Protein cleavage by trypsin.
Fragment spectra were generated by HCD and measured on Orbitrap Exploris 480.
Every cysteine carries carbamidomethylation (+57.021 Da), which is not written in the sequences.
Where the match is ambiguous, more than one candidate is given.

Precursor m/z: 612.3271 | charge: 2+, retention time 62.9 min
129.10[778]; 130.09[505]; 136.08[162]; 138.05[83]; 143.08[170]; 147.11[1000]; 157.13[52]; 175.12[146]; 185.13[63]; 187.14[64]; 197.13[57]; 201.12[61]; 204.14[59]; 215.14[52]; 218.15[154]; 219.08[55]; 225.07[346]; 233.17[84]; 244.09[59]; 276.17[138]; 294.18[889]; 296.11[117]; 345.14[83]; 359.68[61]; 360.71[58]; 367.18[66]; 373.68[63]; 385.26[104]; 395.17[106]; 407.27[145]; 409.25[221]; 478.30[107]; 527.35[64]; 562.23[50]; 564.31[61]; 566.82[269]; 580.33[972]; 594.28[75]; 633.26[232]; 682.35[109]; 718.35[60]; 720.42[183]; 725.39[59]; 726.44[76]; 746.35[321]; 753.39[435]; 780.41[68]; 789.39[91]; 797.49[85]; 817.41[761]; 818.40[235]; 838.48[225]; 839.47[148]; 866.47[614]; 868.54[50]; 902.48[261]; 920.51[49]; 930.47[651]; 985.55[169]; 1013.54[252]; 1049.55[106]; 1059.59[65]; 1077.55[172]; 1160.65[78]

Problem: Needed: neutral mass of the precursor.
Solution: Mass (neutral) 1222.640 Da, computed as (m/z − 1.00728) × 2.

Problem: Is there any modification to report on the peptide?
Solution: Yep: oxidation on M1.

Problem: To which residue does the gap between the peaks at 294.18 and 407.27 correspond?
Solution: The match is leucine or isoleucine (L/I): gap 113.09, residue mass 113.08.

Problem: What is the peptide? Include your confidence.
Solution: M[+15.9949]REEAIALFK [99%]

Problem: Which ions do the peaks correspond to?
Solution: 147.11 -> y1 +K; 294.18 -> y2 +F; 407.27 -> y3 +L; 478.30 -> y4 +A; 920.51 -> y8; 562.23 -> b4; 633.26 -> b5 +A; 746.35 -> b6 +I; 373.68 -> b6++; 930.47 -> b8 +AL; 1077.55 -> b9 +F; 129.10 -> y1-H2O; 130.09 -> y1-NH3; 276.17 -> y2-H2O; 1059.59 -> y9-NH3; 682.35 -> b6-CH4SO; 753.39 -> b7-CH4SO; 866.47 -> b8-CH4SO; 1013.54 -> b9-CH4SO; 718.35 -> a6; 902.48 -> a8; 1049.55 -> a9; 580.33 -> prec-CH4SO++
Further peaks fit a co-eluting peptide: AASDIAM[+15.9949]TELPPTHPIR/3 at m/z 612.65, with 143.08 -> b2; 175.12 -> y1; 345.14 -> b4; 385.26 -> y3; 720.42 -> y6; 1160.65 -> y10